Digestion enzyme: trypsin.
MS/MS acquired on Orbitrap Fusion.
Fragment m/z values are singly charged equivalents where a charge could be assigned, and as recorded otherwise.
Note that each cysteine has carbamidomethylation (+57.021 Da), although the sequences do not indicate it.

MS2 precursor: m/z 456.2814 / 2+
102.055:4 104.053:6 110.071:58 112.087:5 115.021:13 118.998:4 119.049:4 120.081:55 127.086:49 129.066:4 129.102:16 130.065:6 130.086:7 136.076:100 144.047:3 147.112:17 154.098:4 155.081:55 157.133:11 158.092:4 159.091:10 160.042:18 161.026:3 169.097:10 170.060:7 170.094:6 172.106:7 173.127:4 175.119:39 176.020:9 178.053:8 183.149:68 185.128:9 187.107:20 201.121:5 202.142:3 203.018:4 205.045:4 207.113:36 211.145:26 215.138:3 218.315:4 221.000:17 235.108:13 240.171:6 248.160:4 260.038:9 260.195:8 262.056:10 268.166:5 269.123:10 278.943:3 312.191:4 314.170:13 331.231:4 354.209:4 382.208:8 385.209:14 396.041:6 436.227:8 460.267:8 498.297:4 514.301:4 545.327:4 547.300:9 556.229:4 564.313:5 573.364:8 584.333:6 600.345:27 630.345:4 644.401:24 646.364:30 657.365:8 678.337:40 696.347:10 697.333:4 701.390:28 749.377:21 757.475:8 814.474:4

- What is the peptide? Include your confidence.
  GPIAIEAIK
Probability: 0.99

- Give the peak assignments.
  {"147.11": "y1", "260.20": "y2", "331.23": "y3", "573.36": "y5", "644.40": "y6", "757.48": "y7", "155.08": "b2", "268.17": "b3", "129.10": "y1-18", "130.09": "y1-17", "127.09": "a2", "240.17": "a3", "102.06": "immonium E"}